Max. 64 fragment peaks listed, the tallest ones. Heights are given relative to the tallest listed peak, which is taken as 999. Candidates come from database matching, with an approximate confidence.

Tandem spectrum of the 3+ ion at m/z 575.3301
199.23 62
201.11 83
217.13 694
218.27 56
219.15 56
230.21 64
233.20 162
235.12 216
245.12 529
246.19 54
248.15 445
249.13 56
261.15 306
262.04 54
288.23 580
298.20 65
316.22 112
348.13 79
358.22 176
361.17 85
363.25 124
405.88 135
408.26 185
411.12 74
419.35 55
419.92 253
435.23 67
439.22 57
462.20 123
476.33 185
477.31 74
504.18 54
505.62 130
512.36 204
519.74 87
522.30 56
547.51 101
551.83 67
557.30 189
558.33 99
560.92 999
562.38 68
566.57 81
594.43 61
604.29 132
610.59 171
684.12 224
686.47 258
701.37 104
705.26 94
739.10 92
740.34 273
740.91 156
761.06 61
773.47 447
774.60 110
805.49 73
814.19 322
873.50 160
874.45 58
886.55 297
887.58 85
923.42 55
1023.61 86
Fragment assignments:
a2	217.13
y2-H2O	230.21
b2	245.12
y2	248.15
b3	358.22
y3	363.25
b7^2+	419.92
y4	476.33
y9^2+	512.36
b9^2+	519.74
y10-H2O^2+	551.83
y10^2+	560.92
b5	604.29
y11^2+	610.59
y12^2+	684.12
y6	686.47
b6	701.37
b13^2+	739.10
y13^2+	740.34
y7	773.47
y7 13C	774.60
y14^2+	814.19
y8	886.55
y8 13C	887.58
y9	1023.61
Peptide candidates: {"PFIFVPHISPLLDTK": 0.99}
Mods: none | Elemental formula: C85H130N18O20 | Monoisotopic mass: 1722.9709 Da | Mass error: -1.4 ppm | Cleavages seen: 12 of 14 | From protein: Secernin-3 (Scrn3, Q3TMH2) | Location: 309-323 | Measured neutral mass: 1722.968 Da

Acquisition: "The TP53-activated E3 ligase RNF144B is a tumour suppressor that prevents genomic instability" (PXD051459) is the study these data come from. The sample material stems from Mus musculus. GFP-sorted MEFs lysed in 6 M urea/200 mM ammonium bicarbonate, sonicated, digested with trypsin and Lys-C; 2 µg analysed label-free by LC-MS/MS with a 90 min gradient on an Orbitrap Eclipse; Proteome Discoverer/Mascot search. Conditions of this sample: material: oncogene-expressing (E1A, HRas G12V) mouse embryonic fibroblasts; genotype: Rnf144b knockdown (shRNA); medium: DMEM with 10% FBS. Cleaved with trypsin. MS2 spectra: HCD, acquired on Orbitrap Eclipse. MS2 resolution: low (0.5 m/z tolerance).